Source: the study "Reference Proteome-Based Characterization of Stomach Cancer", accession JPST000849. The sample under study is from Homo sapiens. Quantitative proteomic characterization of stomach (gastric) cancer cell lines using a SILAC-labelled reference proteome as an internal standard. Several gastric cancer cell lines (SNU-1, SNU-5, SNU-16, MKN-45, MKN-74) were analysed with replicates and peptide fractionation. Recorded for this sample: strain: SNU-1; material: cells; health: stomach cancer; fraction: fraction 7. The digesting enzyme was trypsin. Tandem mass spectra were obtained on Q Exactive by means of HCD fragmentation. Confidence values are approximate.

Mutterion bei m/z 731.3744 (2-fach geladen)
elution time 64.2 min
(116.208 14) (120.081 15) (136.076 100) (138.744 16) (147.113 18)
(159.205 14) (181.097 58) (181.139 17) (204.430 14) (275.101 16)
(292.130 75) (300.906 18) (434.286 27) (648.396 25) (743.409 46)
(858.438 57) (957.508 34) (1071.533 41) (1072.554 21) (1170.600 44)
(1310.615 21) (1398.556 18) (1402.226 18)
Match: YQVNVDGTVAAYR(+6) - 0.99
Mods: a heavy SILAC label on R13
Formula: C58[13C]6H98N18O21
Explained intensity: 59%
From protein: Protein O-glucosyltransferase 3 (POGLUT3, Q7Z4H8)
Species: Homo sapiens
Precursor neutral mass: 1460.734 Da
Annotation:
- 181.139: y1
- 743.409: y7
- 858.438: y8
- 957.508: y9
- 1071.533: y10
- 1170.600: y11
- 292.130: b2
- 275.101: b2-17
- 136.076: imm Y